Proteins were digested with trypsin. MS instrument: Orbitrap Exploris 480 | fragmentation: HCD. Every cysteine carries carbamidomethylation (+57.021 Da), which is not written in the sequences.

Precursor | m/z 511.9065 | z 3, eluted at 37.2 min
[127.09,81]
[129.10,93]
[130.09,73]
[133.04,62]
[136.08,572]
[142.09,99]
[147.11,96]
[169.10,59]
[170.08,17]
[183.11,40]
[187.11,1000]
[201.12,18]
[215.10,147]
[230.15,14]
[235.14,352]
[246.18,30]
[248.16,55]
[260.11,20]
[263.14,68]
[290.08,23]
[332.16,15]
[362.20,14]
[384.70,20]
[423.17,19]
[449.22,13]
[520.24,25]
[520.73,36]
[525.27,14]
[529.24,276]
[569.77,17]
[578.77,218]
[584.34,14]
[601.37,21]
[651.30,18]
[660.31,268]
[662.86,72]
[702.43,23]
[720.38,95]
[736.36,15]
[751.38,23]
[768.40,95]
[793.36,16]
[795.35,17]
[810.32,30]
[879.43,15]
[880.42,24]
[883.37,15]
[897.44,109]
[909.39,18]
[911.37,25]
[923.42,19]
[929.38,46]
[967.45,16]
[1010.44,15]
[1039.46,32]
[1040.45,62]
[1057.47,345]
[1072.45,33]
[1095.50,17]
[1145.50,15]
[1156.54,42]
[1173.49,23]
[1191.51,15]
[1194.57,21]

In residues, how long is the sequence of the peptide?
12 residues in total.

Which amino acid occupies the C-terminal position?
It is lysine (K).

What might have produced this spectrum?
DVYVCESRYNTK
Posterior probability: 0.99

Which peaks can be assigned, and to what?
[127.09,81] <n/a>
[129.10,93] <y1-H2O>
[130.09,73] <y1-NH3>
[133.04,62] <imm. C(cam)>
[136.08,572] <imm. Y>
[142.09,99] <n/a>
[147.11,96] <y1>
[169.10,59] <n/a>
[170.08,17] <n/a>
[183.11,40] <n/a>
[187.11,1000] <a2>
[201.12,18] <n/a>
[215.10,147] <b2>
[230.15,14] <y2-H2O>
[235.14,352] <n/a>
[246.18,30] <n/a>
[248.16,55] <y2>
[260.11,20] <int VC>
[263.14,68] <y4²⁺>
[290.08,23] <int CE>
[332.16,15] <n/a>
[362.20,14] <y3>
[384.70,20] <y6²⁺>
[423.17,19] <int YVC>
[449.22,13] <y7²⁺>
[520.24,25] <y8-H2O²⁺>
[520.73,36] <y8-NH3²⁺>
[525.27,14] <y4>
[529.24,276] <y8²⁺>
[569.77,17] <y9-H2O²⁺>
[578.77,218] <y9²⁺>
[584.34,14] <n/a>
[601.37,21] <n/a>
[651.30,18] <y10-H2O²⁺>
[660.31,268] <y10²⁺>
[662.86,72] <n/a>
[702.43,23] <n/a>
[720.38,95] <n/a>
[736.36,15] <n/a>
[751.38,23] <y6-NH3>
[768.40,95] <y6>
[793.36,16] <n/a>
[795.35,17] <n/a>
[810.32,30] <n/a>
[879.43,15] <y7-H2O>
[880.42,24] <y7-NH3>
[883.37,15] <n/a>
[897.44,109] <y7>
[909.39,18] <n/a>
[911.37,25] <n/a>
[923.42,19] <n/a>
[929.38,46] <n/a>
[967.45,16] <n/a>
[1010.44,15] <n/a>
[1039.46,32] <y8-H2O>
[1040.45,62] <y8-NH3>
[1057.47,345] <y8>
[1072.45,33] <n/a>
[1095.50,17] <n/a>
[1145.50,15] <n/a>
[1156.54,42] <y9>
[1173.49,23] <n/a>
[1191.51,15] <n/a>
[1194.57,21] <n/a>